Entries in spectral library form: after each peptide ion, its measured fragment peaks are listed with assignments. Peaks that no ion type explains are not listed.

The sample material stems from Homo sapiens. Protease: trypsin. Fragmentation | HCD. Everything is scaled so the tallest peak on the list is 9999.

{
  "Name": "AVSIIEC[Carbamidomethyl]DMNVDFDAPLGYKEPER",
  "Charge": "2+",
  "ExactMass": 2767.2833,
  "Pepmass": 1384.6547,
  "peak_mz": [240.134, 258.145, 314.207, 343.234, 353.217, 361.119, 371.229, 401.213, 484.313, 530.257, 658.354, 878.434, 1088.573, 1159.608, 1274.629, 1421.704],
  "ab": [3088, 5761, 2077, 908, 4489, 1470, 2971, 5756, 1507, 1985, 2103, 3503, 6235, 9999, 1935, 4148],
  "ann": ["b3-H2O", "b3", "int(SII)", "a4", "b4-H2O", "int(DMN)", "b4", "y3", "b5", "y4", "y5", "y7", "y9", "y10", "y11", "y12"]
}
Confidence: 0.99